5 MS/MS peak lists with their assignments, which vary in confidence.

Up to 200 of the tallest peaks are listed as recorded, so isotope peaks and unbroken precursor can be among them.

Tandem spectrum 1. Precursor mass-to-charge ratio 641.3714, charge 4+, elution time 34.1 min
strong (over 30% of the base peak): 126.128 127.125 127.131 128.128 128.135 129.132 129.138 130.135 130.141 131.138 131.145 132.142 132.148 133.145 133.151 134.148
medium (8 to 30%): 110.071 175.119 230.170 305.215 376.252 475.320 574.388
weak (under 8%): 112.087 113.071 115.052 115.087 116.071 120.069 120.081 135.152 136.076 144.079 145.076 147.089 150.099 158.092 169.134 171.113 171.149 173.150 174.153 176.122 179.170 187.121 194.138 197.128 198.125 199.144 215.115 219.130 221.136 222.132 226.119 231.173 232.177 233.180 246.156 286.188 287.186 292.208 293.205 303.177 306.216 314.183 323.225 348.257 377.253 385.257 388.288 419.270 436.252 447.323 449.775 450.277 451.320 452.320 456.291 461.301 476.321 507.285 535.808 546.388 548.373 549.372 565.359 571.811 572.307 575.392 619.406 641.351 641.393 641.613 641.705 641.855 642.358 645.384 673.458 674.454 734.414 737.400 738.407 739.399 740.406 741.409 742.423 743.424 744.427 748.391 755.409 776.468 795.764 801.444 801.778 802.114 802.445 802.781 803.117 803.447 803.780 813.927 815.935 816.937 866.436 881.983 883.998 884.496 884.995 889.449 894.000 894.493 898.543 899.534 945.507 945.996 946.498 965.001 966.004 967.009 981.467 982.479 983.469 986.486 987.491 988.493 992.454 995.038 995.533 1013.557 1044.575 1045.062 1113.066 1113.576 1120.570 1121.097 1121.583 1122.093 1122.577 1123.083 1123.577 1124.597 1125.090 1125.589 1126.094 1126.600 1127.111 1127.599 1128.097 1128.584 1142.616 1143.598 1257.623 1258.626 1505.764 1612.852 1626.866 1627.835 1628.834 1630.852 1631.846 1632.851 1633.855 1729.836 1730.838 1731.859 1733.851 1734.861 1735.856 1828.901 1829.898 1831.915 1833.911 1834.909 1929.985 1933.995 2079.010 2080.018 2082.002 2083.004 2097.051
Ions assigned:
y1	175.119
y2	303.177
y4	898.543
y4²⁺	449.775
y5²⁺	507.285
y6	1142.616
y6²⁺	571.811
y9²⁺	894.000
y10²⁺	945.507
y11²⁺	995.038
y12²⁺	1044.575
b1	376.252
b2	475.320
b3	574.388
b4	673.458
b5	776.468
y1-NH3	158.092
y6-H2O	1124.597
y6-NH3	1125.589
a1	348.257
a2	447.323
a3	546.388
imm R-NH3	112.087
imm Y	136.076
cleaved tag	305.215
reporter	126.128
reporter	127.125
reporter	127.131
reporter	128.128
reporter	128.135
reporter	129.132
reporter	129.138
reporter	130.135
reporter	130.141
reporter	131.138
reporter	131.145
reporter	132.142
reporter	132.148
reporter	133.145
reporter	133.151
reporter	134.148
reporter	135.152
y1 13C	176.122
cleaved tag 13C	306.216
b1 13C	377.253
y4²⁺ 13C	450.277
b2 13C	476.321
y6²⁺ 13C	572.307
b3 13C	575.392
y11²⁺ 13C	995.533
y6-NH3 13C	1126.600
y6-NH3 13C2	1127.599
Candidate: [+304.2071]-AVVVCPK[+304.2071]DEDYK[+304.2071]QR
Probability correct: 0.99
Modifications: a TMTpro tag on the N-terminus, a TMTpro tag on K7 and a TMTpro tag on K12 | Chemical formula: C95[13C]21H191N23[15N]6O32S | Precursor mass error: +4.2 ppm | Order not shown by the fragments: P6-D8, Y11-K12

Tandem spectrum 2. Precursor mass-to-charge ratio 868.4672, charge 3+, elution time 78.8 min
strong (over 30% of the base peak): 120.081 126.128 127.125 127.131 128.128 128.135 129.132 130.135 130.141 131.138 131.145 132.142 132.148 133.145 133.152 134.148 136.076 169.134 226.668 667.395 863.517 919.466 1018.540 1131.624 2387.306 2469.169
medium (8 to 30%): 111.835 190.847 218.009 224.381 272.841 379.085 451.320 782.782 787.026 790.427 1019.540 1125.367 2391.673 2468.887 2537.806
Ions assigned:
y1	451.320
y3	667.395
y5	863.517
b5	790.427
b6	919.466
b7	1018.540
b8	1131.624
imm Y	136.076
reporter	126.128
reporter	127.125
reporter	127.131
reporter	128.128
reporter	128.135
reporter	129.132
reporter	130.135
reporter	130.141
reporter	131.138
reporter	131.145
reporter	132.142
reporter	132.148
reporter	133.145
reporter	133.152
reporter	134.148
b7 13C	1019.540
Candidate: [+304.2071]-IGEDAEVLMSLYDPVESK[+304.2071]
Probability correct: 0.90
Modifications: a TMTpro tag on the N-terminus and a TMTpro tag on K18 | Chemical formula: C103[13C]14H189N21[15N]4O38S | Precursor mass error: +3.9 ppm | Order not shown by the fragments: I1-A5, M9-D13, P14-V15, E16-S17

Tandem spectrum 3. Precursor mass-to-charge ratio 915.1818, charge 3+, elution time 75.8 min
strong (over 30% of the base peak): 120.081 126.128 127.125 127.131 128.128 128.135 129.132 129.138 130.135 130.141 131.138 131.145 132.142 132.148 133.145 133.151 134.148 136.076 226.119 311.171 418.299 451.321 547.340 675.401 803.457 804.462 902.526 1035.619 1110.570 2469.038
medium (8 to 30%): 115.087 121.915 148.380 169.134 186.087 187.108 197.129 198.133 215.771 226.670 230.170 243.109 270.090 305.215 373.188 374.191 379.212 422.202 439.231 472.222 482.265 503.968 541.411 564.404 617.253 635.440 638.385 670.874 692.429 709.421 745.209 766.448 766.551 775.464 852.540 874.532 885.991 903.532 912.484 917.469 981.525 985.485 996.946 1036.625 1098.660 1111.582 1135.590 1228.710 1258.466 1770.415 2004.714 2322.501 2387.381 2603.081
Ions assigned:
y1	451.321
y2	564.404
y3	635.440
y7	1035.619
b1	418.299
b3	638.385
b4	709.421
b5	766.448
b7	981.525
b8	1110.570
int. AGN	243.109
int. PQF	373.188
int. PSCIA	472.222
imm F	120.081
imm Y	136.076
cleaved tag	305.215
reporter	126.128
reporter	127.125
reporter	127.131
reporter	128.128
reporter	128.135
reporter	129.132
reporter	129.138
reporter	130.135
reporter	130.141
reporter	131.138
reporter	131.145
reporter	132.142
reporter	132.148
reporter	133.145
reporter	133.151
reporter	134.148
int. PQF 13C	374.191
y7 13C	1036.625
b8 13C	1111.582
Candidate: [+304.2071]-LGYAGNTEPQFIIPSCIAIK[+304.2071]
Probability correct: 0.99
Modifications: a TMTpro tag on the N-terminus and a TMTpro tag on K20 | Chemical formula: C114[13C]14H205N25[15N]4O34S | Precursor mass error: -1.5 ppm | Order not shown by the fragments: G2-Y3, N6-T7, P9-I13, P14-I17

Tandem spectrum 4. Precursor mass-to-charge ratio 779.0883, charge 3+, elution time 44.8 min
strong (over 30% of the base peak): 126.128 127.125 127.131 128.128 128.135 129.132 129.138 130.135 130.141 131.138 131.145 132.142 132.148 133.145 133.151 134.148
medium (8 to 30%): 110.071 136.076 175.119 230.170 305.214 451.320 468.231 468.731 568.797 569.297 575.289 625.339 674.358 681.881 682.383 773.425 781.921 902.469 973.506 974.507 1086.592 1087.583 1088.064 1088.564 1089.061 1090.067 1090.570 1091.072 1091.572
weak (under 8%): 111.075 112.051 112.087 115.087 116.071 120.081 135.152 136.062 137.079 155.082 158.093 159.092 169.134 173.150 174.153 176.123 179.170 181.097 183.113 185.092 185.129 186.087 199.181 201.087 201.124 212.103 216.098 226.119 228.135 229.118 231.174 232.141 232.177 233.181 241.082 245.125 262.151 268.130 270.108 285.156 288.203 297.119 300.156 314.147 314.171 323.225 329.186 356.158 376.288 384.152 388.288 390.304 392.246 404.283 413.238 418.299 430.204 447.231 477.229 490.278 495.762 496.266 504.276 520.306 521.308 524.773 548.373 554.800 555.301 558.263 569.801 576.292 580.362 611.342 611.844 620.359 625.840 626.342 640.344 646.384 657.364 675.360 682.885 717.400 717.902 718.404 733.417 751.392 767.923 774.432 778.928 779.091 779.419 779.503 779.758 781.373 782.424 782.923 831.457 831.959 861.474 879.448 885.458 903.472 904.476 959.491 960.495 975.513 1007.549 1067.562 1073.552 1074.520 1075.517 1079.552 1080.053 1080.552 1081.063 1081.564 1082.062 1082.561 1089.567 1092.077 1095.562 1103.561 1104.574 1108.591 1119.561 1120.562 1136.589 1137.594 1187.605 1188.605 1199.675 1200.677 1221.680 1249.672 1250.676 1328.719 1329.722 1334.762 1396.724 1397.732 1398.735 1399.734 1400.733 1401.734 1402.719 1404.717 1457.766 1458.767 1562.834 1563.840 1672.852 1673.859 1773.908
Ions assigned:
y1	175.119
y2	262.151
y4	447.231
y5	575.289
y6	674.358
y7	773.425
y8	902.469
y9	973.506
y10	1086.592
y11	1199.675
y12	1328.719
y13	1457.766
y15	1672.852
y16	1773.908
b6	1007.549
b6²⁺	504.276
b7	1136.589
b7²⁺	568.797
b8	1249.672
b8²⁺	625.339
b9²⁺	681.881
b10²⁺	717.400
b11	1562.834
b11²⁺	781.921
b12²⁺	831.457
y1-NH3	158.093
y2-NH3	245.125
y4-NH3	430.204
y5-NH3	558.263
b3-NH3	646.384
b4-NH3	733.417
b5-NH3	861.474
b6-NH3²⁺	495.762
b7-NH3	1119.561
a7	1108.591
a8	1221.680
prec³⁺	779.091
int. LA	185.129
int. QG	186.087
int. AE	201.087
int. EV-CO	201.124
int. SQ	216.098
int. VQ	228.135
int. EV	229.118
int. VQG	285.156
int. AEV	300.156
int. QGQ	314.147
int. LAE	314.171
int. LAEV	413.238
imm R-NH3	112.087
cleaved tag	305.214
reporter	126.128
reporter	127.125
reporter	127.131
reporter	128.128
reporter	128.135
reporter	129.132
reporter	129.138
reporter	130.135
reporter	130.141
reporter	131.138
reporter	131.145
reporter	132.142
reporter	132.148
reporter	133.145
reporter	133.151
reporter	134.148
reporter	135.152
y1 13C	176.123
b6-NH3²⁺ 13C	496.266
b7²⁺ 13C	569.297
b7²⁺ 13C2	569.801
y5 13C	576.292
b8²⁺ 13C	625.840
b8²⁺ 13C2	626.342
y6 13C	675.360
b9²⁺ 13C	682.383
b9²⁺ 13C2	682.885
b10²⁺ 13C	717.902
b10²⁺ 13C2	718.404
y7 13C	774.432
prec³⁺ 13C	779.419
prec³⁺ 13C2	779.758
b11²⁺ 13C	782.424
b11²⁺ 13C2	782.923
b12²⁺ 13C	831.959
y8 13C	903.472
y8 13C2	904.476
y9 13C	974.507
y9 13C2	975.513
b7-NH3 13C	1120.562
b7 13C	1137.594
y11 13C	1200.677
b8 13C	1250.676
y12 13C	1329.722
y13 13C	1458.767
b11 13C	1563.840
y15 13C	1673.859
Candidate: [+304.2071]-TRTSQEELLAEVVQGQSR
Probability correct: 0.99
Modifications: a TMTpro tag on the N-terminus | Chemical formula: C91[13C]7H168N28[15N]2O35 | Precursor mass error: -1.4 ppm | Order not shown by the fragments: T1-R2, S4-Q5, G15-Q16

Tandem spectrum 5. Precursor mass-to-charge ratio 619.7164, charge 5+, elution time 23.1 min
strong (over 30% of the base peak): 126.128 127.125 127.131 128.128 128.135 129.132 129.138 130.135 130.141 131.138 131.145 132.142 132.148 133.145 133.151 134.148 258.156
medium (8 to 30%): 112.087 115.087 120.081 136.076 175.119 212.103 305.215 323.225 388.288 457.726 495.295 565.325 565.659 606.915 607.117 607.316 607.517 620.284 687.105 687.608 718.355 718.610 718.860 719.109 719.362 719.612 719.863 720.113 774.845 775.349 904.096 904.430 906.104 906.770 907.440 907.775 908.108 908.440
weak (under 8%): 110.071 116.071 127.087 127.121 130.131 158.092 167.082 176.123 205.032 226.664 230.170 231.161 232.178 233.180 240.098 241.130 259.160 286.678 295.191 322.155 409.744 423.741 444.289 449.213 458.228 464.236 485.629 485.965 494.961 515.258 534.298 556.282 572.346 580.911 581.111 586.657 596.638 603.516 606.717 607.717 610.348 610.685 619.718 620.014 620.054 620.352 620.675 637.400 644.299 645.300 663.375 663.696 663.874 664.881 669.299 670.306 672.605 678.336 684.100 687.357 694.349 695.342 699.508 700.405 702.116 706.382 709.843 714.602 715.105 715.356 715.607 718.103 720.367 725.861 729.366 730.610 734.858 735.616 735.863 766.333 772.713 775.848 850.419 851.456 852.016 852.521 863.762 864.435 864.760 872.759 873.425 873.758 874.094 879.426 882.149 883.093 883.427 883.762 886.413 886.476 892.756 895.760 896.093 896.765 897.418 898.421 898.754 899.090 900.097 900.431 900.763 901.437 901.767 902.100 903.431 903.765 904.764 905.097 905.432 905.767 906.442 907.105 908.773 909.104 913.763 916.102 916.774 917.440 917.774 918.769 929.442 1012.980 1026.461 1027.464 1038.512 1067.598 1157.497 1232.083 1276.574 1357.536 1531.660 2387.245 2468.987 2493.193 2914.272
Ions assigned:
y1	175.119
y2	322.155
b1²⁺	231.161
b2²⁺	295.191
b4²⁺	423.741
b7³⁺	494.961
b9³⁺	565.325
b14	2387.245
y1-NH3	158.092
y2-CH4SO	258.156
y4-CH4SO	515.258
y5-CH4SO	644.299
b2-NH3	572.346
b2-NH3²⁺	286.678
b3-NH3	700.405
b5-NH3	886.476
prec-CH4SO⁵⁺	606.915
prec⁵⁺	619.718
imm R-NH3	112.087
imm F	120.081
imm Y	136.076
cleaved tag	305.215
reporter	126.128
reporter	127.121
reporter	127.125
reporter	127.131
reporter	128.128
reporter	128.135
reporter	129.132
reporter	129.138
reporter	130.131
reporter	130.135
reporter	130.141
reporter	131.138
reporter	131.145
reporter	132.142
reporter	132.148
reporter	133.145
reporter	133.151
reporter	134.148
y1 13C	176.123
y2-CH4SO 13C	259.160
b7³⁺ 13C	495.295
b9³⁺ 13C	565.659
prec-CH4SO⁵⁺ 13C	607.117
prec-CH4SO⁵⁺ 13C2	607.316
prec-CH4SO⁵⁺ 13C3	607.517
y5-CH4SO 13C	645.300
Candidate: [+304.2071]-RQQEGFK[+304.2071]PNYMENREQEM[+15.9949]R
Probability correct: 0.70
Close rivals: [+304.2071]-RQQEGFK[+304.2071]PNYM[+15.9949]ENREQEMR, probability 0.20
Localization is not certain.

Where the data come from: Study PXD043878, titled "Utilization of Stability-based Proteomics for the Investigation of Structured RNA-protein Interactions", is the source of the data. The biological source of the sample is Homo sapiens. The sample: strain: LNCaP; material: nuclear lysate. The digest was prepared with trypsin. Precursors were fragmented using HCD; instrument: Orbitrap Exploris 480.